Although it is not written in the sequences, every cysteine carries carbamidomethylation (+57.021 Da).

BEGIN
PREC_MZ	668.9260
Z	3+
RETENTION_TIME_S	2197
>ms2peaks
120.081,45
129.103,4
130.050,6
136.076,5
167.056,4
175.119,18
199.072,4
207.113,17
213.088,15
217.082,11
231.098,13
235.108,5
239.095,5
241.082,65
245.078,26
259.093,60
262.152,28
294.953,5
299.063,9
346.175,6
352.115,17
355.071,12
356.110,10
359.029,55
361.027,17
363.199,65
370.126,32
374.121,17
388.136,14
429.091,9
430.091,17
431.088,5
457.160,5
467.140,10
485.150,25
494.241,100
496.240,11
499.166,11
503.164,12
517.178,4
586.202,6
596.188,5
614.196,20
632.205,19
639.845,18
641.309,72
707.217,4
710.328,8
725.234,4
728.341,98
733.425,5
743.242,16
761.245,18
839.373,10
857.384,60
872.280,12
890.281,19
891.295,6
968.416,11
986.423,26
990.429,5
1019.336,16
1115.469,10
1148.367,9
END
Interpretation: EEEDEEEEEESFMTSR
Estimated confidence: firm, 99%
PTMs: none; Molecular formula: C79H117N19O40S; Theoretical neutral mass: 2003.7426 Da; Precursor error: +6.8 ppm; Share of listed intensity explained: 77%
Marked peaks: immonium F at 120.081 | y1 at 175.119 | ES-H2O internal at 199.072 | SF-CO internal at 207.113 | ES internal at 217.082 | a2 at 231.098 | SF internal at 235.108 | b2-H2O at 241.082 | ED internal at 245.078 | b2 at 259.093 | y2 at 262.152 | y3-NH3 at 346.175 | EED-H2O internal at 356.110 | y3 at 363.199 | b3-H2O at 370.126 | EED internal at 374.121 | b3 at 388.136 | b4-H2O at 485.150 | y4 at 494.241 | b4 at 503.164 | EEEE internal at 517.178 | b5-H2O at 614.196 | b5 at 632.205 | y5 at 641.309 | y6-H2O at 710.328 | y6 at 728.341 | b6-H2O at 743.242 | b6 at 761.245 | y7-H2O at 839.373 | y7 at 857.384 | b7-H2O at 872.280 | y8-H2O at 968.416 | y8 at 986.423 | b8 at 1019.336 | y9 at 1115.469 | b9 at 1148.367

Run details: The material is from Homo sapiens. The spectra were recorded with HCD fragmentation.